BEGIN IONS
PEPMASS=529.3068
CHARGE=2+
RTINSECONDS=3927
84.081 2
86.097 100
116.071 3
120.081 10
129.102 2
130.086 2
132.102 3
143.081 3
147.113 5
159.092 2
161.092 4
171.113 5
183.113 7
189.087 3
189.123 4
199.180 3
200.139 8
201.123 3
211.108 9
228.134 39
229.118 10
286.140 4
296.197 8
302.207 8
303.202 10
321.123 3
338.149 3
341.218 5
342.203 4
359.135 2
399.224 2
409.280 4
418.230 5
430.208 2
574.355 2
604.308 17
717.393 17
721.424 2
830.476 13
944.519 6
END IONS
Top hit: INILWDGVK [secure, 99%]
Chemical formula: C50H80N12O13; Monoisotopic mass: 1056.5968 Da; Precursor mass error: +2.1 ppm; Matched intensity: 71%; Bond coverage: 7 of 8; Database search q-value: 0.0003; From protein: Uncharacterized protein (PLOB_00033633, A0ABN8P0M1); Neutral mass: 1056.599 Da
Annotation: 84.081 [K-17 immonium]; 86.097 [L/I immonium]; 129.102 [y1-18]; 130.086 [y1-17]; 147.113 [y1]; 159.092 [W immonium]; 200.139 [a2]; 211.108 [b2-17]; 228.134 [b2]; 303.202 [y3]; 341.218 [b3]; 359.135 [WDG internal]; 418.230 [y4]; 604.308 [y5]; 717.393 [y6]; 830.476 [y7]; 944.519 [y8]

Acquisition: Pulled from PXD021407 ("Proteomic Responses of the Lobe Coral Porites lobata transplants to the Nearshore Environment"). Organism of origin: Porites lobata. Conditions of this sample: material: coral fragment; extract: host S9 post-mitochondrial protein fraction, tryptic digest. The sample was digested using trypsin. The fragmentation method was HCD, and the measurements were made on Q Exactive.